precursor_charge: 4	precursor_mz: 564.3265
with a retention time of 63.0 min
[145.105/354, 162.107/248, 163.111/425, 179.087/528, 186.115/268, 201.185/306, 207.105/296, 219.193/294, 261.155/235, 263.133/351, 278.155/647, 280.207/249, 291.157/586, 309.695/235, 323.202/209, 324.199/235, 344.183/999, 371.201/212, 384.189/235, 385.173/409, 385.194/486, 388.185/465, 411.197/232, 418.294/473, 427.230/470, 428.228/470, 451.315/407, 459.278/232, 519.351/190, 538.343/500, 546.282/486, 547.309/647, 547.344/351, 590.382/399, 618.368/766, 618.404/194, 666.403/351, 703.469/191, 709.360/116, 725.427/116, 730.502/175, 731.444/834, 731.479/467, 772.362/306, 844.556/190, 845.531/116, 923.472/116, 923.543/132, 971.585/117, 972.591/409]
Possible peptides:
#1 [iTRAQ8plex]-IEALIQFIVEQGASK[iTRAQ8plex], probability 99%
Chemical formula: C89[13C]14H172N24[15N]2O29 | Error: -18.8 ppm | Bond coverage: 10 of 14
What each peak is:
- y2-17^2+, 261.155
- b1, 418.294
- y1, 451.315
- a2, 519.351
- y2, 538.343
- b2, 547.344
- a3, 590.382
- b3, 618.368
- y4, 666.403
- a4, 703.469
- b4, 731.444
- b5, 844.556
- y6, 923.472
- b6, 972.591

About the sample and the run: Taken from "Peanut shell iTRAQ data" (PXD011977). Species of origin: Arachis hypogaea. Sample details: run type: fraction series; material: shell; extract: high-pH reversed-phase peptide fraction; itraq channels: mixed treatment conditions. The protein sample was treated with trypsin for digestion. The instrument used was TripleTOF 5600.